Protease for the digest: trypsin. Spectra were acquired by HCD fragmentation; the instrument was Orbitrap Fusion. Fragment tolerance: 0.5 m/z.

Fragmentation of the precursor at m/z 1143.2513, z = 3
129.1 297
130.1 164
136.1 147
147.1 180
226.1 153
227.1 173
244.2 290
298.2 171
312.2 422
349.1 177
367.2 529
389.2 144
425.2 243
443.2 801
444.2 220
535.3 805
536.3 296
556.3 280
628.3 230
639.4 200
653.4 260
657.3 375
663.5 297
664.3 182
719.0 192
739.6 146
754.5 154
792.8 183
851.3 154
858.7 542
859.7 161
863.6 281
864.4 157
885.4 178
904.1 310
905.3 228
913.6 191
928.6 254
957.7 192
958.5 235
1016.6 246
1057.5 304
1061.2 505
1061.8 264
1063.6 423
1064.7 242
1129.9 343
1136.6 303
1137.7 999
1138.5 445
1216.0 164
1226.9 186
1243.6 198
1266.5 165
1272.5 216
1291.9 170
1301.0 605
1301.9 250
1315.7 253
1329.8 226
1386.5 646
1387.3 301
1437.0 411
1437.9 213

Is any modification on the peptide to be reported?
Yes, list cyclisation to pyroglutamate on the N-terminus.

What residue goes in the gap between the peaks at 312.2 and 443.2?
A difference of 131.0 is observed; it matches methionine (M), residue mass 131.0.

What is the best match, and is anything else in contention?
1) [Gln->pyro-Glu]-QVTMLTGNGGGWNREQPSLLNQSLSLKPYQK - very high

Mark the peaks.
{"y1": 147.1, "y4": 535.3, "y5": 663.5, "y7": 863.6, "y9": 1063.6, "y11^2": 653.4, "y15^2": 858.7, "y21^2": 1243.6, "y22^2": 1272.5, "y23^2": 1301.0, "y25^2": 1386.5, "y26^2": 1437.0, "b3": 312.2, "b4": 443.2, "b5": 556.3, "b6": 657.3, "b9": 885.4, "b15^2": 792.8, "b17^2": 905.3, "b23^2": 1226.9, "y1-H2O": 129.1, "y16-H2O^2": 913.6, "b4-H2O": 425.2, "b6-H2O": 639.4, "y8-H2O or y26^3": 958.5, "imm Y": 136.1, "b4 iso1": 444.2, "y4 iso1": 536.3, "y7 iso1": 864.4, "y9 iso1": 1064.7}

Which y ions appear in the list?
y1, y4, y5, y7, y9, y11, y15, y21, y22, y23, y25 and y26.